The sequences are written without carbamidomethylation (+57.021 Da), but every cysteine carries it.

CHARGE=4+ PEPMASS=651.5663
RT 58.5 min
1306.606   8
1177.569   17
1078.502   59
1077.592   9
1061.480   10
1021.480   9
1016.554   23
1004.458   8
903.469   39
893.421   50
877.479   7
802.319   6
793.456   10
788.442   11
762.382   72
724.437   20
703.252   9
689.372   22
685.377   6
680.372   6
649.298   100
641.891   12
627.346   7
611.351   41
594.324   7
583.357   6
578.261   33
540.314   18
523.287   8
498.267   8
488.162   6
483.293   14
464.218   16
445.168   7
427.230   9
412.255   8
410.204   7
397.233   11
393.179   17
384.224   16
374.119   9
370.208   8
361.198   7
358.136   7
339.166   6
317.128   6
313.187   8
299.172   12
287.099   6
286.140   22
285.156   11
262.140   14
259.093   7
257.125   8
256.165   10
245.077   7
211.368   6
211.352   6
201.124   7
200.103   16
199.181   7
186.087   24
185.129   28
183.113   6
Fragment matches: 262.140 y2 +DK; 393.179 y3 +M; 464.218 y4 +A; 578.261 y5 +N; 649.298 y6 +A; 762.382 y7 +I; 893.421 y8 +M; 1021.480 y9 +Q; 1078.502 y10 +G; 1177.569 y11 +V; 1306.606 y12 +E; 185.129 b2 +AI; 256.165 b3 +A; 384.224 b4 +Q; 483.293 b5 +V; 540.314 b6 +G; 611.351 b7 +A; 724.437 b8 +I; 1004.458 y9-17; 1061.480 y10-17; 523.287 b6-17; 594.324 b7-17; 793.456 b9-18; 583.357 a7; 183.113 internal-IS-18; 186.087 internal-GQ; 200.103 internal-AQ; 201.124 internal-IS; 245.077 internal-DE; 257.125 internal-ANA; 259.093 internal-EE; 285.156 internal-QVG; 286.140 internal-EVG; 287.099 internal-GND; 299.172 internal-AQV; 313.187 internal-IAQ; 317.128 internal-GQM; 358.136 internal-AGND; 370.208 internal-IANA; 374.119 internal-DEE; 412.255 internal-IAQV; 488.162 internal-NDEE
Proposed peptide: AIAQVGAISAGNDEEVGQMIANAMDK
Est. probability: 0.99
Modifications: none | Share of listed intensity explained: 77% | Bond coverage: 18 of 25 | Species: Synechocystis sp. | Measured neutral mass: 2602.236 Da

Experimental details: Sample species: Synechocystis sp. PCC 6803 substr. GT-I. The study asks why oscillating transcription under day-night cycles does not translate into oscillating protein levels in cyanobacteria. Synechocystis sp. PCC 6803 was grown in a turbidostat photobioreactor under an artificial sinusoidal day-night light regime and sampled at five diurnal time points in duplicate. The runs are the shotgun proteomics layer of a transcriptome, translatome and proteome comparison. The sample: strain: PCC 6803 substrain GT-I; material: cells; medium: BG-11; setting: turbidostat photobioreactor, artificial day-night light regime, 7% CO2. The protease here was trypsin. Acquired on Q Exactive HF with HCD.